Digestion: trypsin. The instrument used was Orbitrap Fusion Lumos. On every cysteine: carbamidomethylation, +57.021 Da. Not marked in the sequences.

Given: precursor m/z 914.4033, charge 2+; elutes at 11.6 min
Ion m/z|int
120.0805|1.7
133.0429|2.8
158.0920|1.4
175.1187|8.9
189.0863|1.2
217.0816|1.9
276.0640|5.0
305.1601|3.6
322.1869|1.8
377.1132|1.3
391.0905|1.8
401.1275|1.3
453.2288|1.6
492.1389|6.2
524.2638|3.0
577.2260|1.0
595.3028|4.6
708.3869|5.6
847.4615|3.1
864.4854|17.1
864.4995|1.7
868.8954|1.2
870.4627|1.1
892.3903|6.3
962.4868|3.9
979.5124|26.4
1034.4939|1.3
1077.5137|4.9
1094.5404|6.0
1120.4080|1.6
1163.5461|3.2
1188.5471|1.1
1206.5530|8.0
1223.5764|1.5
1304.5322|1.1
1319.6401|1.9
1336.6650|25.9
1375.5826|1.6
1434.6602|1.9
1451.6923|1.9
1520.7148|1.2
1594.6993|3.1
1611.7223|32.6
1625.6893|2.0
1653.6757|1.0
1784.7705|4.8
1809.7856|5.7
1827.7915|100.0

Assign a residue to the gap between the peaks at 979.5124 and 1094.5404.
The two peaks differ by 115.0280; this matches aspartate (D), residue mass 115.0269.

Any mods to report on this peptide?
No, nothing to report.

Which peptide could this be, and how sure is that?
- TDCDIEDDRLAAMFR - 99%

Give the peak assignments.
[(120.08, "imm(F)"), (133.04, "imm(C(cam))"), (158.09, "y1-NH3"), (175.12, "y1"), (189.09, "a2"), (217.08, "b2"), (276.06, "internal-DC"), (305.16, "y2-NH3"), (322.19, "y2"), (377.11, "b3"), (391.09, "internal-DCD"), (453.23, "y3"), (492.14, "b4"), (524.26, "y4"), (595.30, "y5"), (708.39, "y6"), (847.46, "y7-NH3"), (864.49, "y7"), (962.49, "y8-NH3"), (979.51, "y8"), (1077.51, "y9-NH3"), (1094.54, "y9"), (1206.55, "y10-NH3"), (1223.58, "y10"), (1304.53, "b11"), (1319.64, "y11-NH3"), (1336.67, "y11"), (1375.58, "b12"), (1434.66, "y12-NH3"), (1451.69, "y12"), (1594.70, "y13-NH3"), (1611.72, "y13"), (1625.69, "a14"), (1653.68, "b14"), (1827.79, "precursor")]

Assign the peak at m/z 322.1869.
m/z: 322.1869 | Ion: y2 | Description: the last 2 residues (FR), charge 1+

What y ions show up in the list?
y1, y2, y3, y4, y5, y6, y7, y8, y9, y10, y11, y12 and y13.

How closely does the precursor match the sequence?
The theoretical m/z is 914.4036, which gives an error of -0.4 ppm.